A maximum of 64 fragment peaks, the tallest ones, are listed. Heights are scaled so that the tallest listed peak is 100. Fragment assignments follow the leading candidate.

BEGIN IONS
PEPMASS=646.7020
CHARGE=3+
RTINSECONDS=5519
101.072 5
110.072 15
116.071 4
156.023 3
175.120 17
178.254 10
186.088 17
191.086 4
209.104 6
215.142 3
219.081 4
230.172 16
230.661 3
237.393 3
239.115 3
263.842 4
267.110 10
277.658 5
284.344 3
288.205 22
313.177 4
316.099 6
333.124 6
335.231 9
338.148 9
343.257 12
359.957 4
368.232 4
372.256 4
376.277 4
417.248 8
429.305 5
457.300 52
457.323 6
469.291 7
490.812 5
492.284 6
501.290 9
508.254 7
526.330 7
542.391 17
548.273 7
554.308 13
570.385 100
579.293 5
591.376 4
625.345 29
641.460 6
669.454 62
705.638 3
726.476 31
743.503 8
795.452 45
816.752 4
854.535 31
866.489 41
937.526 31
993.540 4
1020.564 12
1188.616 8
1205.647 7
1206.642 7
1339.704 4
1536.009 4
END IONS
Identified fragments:
| m/z | ion |
|---|---|
| 175.12 | y1 |
| 288.21 | y2 |
| 417.25 | y3 |
| 554.31 | y4 |
| 277.66 | y4^2 |
| 625.35 | y5 |
| 313.18 | y5^2 |
| 795.45 | y7 |
| 866.49 | y8 |
| 937.53 | y9 |
| 343.26 | b1 |
| 457.30 | b2 |
| 570.39 | b3 |
| 669.45 | b4 |
| 726.48 | b5 |
| 854.54 | b6 |
| 1020.56 | y10-CH4SO |
| 1205.65 | y12-CH4SO |
| 429.31 | a2 |
| 542.39 | a3 |
| 641.46 | a4 |
| 186.09 | internal-GQ |
| 191.09 | internal-M(+15.99)A-CO |
| 209.10 | internal-AH |
| 219.08 | internal-M(+15.99)A |
| 239.12 | internal-HE-CO |
| 267.11 | internal-HE |
| 333.12 | internal-GQM(+15.99) |
| 338.15 | internal-AHE |
| 101.07 | Q immonium |
| 110.07 | H immonium |
| 230.17 | whole tag |
| 1206.64 | y12-CH4SO 13C |
Shortlist:
1. (+229.16)-LNLVGQM(+15.99)AAGIAHEIR (prob. 0.99)
Modified residues: a TMT 6/10/11-plex tag on the N-terminus and oxidation on M7; Calculated mass: 1937.0720 Da; Matched intensity: 80%; Backbone bonds with an ion: 14 of 15; Residues the ladder does not order: G10-I11

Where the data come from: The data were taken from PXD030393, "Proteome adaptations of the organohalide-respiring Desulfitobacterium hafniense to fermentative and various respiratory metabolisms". This one is from Desulfitobacterium hafniense DCB-2. Sample conditions: strain: DCB-2; material: cells; extract: OFF-Gel peptide fraction; fraction: 09. Proteins were cut into peptides with trypsin. MS/MS on Orbitrap Fusion Lumos, fragmentation by HCD.